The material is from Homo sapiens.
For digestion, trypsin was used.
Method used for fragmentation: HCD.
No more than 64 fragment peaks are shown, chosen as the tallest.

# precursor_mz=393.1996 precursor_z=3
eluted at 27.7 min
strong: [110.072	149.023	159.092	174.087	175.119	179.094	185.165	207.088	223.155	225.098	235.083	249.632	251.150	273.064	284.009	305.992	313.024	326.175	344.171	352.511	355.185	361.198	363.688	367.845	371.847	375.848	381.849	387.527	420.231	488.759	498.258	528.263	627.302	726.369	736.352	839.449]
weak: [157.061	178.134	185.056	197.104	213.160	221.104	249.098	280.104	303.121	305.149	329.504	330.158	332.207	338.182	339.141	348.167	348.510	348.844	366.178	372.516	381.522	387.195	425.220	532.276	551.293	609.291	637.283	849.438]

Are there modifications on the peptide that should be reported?
No, none.

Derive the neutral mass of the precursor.
Applying (m/z − 1.00728) × 3 yields 1176.577 Da.

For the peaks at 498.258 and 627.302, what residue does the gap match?
Delta = 129.044; match: glutamate (E) (residue mass 129.043).

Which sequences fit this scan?
NSHLVEHWR - 99%

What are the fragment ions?
175.119 (y1); 361.198 (y2); 498.258 (y3); 249.632 (y3++); 627.302 (y4); 726.369 (y5); 363.688 (y5++); 839.449 (y6); 420.231 (y6++); 488.759 (y7++); 326.175 (y7+++); 532.276 (y8++); 355.185 (y8+++); 339.141 (b3); 551.293 (b5); 344.171 (y2-NH3); 609.291 (y4-H2O); 305.149 (y4-H2O++); 185.056 (b2-NH3); 174.087 (a2); 387.195 (precursor-H2O+++); 387.527 (precursor-NH3+++); 185.165 (LV-CO internal); 197.104 (SH-CO internal); 207.088 (SH-H2O internal); 213.160 (LV internal); 223.155 (HL-CO internal); 225.098 (SH internal); 251.150 (HL internal); 338.182 (SHL internal); 348.167 (VEH-H2O internal); 366.178 (VEH internal); 110.072 (imm. H); 159.092 (imm. W)